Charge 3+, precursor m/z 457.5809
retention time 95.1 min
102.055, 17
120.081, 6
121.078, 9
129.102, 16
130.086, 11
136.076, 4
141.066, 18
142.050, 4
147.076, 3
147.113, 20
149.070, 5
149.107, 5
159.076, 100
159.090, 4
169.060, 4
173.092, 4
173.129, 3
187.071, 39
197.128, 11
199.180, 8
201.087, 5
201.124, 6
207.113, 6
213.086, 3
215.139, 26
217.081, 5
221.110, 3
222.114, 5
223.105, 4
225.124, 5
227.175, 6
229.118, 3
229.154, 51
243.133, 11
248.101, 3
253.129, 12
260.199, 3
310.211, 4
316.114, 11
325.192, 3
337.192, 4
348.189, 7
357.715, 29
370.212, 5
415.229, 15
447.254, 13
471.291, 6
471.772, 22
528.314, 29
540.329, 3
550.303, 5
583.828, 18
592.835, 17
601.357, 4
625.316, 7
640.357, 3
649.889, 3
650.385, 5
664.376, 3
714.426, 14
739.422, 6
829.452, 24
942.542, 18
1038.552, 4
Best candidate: DAELLDSRPNIK 0.99
Modified residues: none
Precursor error: +0.5 ppm
Explained intensity: 67%
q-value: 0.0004
Observed mass: 1369.721 Da
Residues the ladder does not order: D1-A2, S7-R8, P9-N10
Ion assignments:
147.113	y(1)+
260.199	y(2)+
471.291	y(4)+
714.426	y(6)+
357.715	y(6)++
829.452	y(7)+
415.229	y(7)++
942.542	y(8)+
471.772	y(8)++
528.314	y(9)++
592.835	y(10)++
187.071	b(2)+
316.114	b(3)+
129.102	y(1)-H2O+
130.086	y(1)-NH3+
583.828	y(10)-H2O++
169.060	b(2)-H2O+
159.076	a(2)+
173.092	int. AE-CO
199.180	int. LL-CO
201.087	int. AE
201.124	int. LD-CO
215.139	int. EL-CO
225.124	int. EL-H2O
227.175	int. LL
229.118	int. LD
243.133	int. EL
102.055	imm E

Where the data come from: Sampled organism(s): Physcomitrium patens. Sample conditions: material: protonema; treatment: low light; mixed genotypes: wild type background (plastid roGFP2 sensor line) and gr1 knockout. The peptides come from proteins digested with trypsin. MS2 spectra: HCD, acquired on Q Exactive.